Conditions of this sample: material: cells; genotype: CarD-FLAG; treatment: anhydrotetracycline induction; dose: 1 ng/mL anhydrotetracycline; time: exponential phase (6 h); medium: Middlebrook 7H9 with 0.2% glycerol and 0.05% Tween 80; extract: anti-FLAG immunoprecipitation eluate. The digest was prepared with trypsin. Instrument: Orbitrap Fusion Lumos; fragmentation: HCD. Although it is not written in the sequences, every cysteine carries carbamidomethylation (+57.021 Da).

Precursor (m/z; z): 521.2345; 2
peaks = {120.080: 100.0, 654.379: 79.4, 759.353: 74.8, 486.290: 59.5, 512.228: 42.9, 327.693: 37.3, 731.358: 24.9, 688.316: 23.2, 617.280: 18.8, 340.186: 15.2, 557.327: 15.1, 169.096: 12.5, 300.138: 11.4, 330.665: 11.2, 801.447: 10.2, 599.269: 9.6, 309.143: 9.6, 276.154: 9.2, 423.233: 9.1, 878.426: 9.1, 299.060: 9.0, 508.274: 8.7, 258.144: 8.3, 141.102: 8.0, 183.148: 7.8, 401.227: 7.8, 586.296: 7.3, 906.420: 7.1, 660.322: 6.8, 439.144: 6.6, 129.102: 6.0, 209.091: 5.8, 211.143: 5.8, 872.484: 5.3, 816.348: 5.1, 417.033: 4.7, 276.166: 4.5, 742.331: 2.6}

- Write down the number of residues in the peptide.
  Number of residues: 8.

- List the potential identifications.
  {"QPDDYFTR": "98%"}

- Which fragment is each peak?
  276.166: y2+; 423.233: y3+; 586.296: y4+; 816.348: y6+; 209.091: b2-NH3+; 439.144: b4-NH3+; 512.228: precursor-H2O++; 120.080: immonium F
Likely co-fragmented peptide: CRVNSAAFPAPIEK [z=3] - 276.154: y2+; 486.290: y4+; 557.327: y5+; 617.280: b5+; 654.379: y6+; 688.316: b6+; 759.353: b7+; 801.447: y7+; 872.484: y8+; 906.420: b8+